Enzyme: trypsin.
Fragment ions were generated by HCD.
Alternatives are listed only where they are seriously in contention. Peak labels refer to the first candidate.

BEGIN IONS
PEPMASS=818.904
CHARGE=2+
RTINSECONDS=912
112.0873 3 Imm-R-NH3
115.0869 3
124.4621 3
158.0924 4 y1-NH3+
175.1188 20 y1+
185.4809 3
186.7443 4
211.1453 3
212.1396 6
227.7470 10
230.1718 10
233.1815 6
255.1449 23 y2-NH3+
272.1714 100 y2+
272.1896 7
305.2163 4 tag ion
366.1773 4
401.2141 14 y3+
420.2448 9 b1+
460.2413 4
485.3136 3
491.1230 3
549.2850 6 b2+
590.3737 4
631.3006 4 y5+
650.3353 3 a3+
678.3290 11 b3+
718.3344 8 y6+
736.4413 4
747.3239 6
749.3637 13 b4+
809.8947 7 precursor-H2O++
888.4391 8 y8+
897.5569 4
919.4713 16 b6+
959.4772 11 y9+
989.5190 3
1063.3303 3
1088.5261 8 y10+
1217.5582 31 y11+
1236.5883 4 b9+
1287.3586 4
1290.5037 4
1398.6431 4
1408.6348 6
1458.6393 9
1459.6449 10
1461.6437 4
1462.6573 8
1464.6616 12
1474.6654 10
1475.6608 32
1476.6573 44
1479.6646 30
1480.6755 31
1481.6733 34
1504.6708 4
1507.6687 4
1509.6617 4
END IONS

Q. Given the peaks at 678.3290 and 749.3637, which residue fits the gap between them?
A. Between the peaks lies a gap of 71.0347, matching alanine (A), for which the residue mass is 71.0371.

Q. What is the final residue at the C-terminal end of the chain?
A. Arginine, i.e. R.

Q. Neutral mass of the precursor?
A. In daltons, 1635.793, from (m/z − 1.00728) × 2.

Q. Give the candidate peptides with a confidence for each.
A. [TMTpro]-DEEAAVSTEEPR - 99%

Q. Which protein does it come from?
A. Protein prenyltransferase alpha subunit repeat-containing protein 1 (PTAR1, Q7Z6K3), residues 274 to 285.